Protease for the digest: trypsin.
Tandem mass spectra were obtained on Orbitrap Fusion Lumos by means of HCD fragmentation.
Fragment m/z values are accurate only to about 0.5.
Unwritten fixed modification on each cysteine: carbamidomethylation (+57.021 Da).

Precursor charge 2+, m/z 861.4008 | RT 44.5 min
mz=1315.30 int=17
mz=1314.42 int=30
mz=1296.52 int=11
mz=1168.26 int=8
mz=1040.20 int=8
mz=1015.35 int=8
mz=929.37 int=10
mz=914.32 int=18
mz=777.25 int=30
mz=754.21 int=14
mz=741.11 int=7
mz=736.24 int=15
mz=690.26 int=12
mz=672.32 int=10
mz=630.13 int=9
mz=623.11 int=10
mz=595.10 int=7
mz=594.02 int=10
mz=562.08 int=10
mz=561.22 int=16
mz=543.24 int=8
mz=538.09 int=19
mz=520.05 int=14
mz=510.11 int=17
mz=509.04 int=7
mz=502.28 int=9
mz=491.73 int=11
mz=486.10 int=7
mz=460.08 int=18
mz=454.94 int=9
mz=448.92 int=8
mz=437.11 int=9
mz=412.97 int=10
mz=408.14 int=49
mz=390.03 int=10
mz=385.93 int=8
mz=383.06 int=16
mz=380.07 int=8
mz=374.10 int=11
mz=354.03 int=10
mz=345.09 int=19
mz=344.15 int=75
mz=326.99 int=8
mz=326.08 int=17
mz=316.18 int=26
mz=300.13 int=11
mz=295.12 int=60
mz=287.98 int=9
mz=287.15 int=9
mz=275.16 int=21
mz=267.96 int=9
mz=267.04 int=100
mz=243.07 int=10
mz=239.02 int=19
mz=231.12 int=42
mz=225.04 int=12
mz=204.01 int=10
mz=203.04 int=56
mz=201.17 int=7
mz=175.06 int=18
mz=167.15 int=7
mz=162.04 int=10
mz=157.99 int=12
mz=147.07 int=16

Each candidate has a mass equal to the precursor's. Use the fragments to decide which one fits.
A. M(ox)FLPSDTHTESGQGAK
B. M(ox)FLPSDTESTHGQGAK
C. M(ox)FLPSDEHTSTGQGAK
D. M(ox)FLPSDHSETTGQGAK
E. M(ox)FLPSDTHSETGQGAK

Choice E (M(ox)FLPSDTHSETGQGAK).

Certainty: 99%
Annotation: 147.07 y1; 275.16 y3; 460.08 y5; 561.22 y6; 690.26 y7; 777.25 y8; 914.32 y9; 1314.42 y13; 295.12 b2; 408.14 b3; 201.17 y2-NH3; 543.24 y6-H2O; 672.32 y7-H2O; 1296.52 y13-H2O; 390.03 b3-H2O; 267.04 a2; 380.07 a3 or y8-H2O++; 1315.30 y13 isotope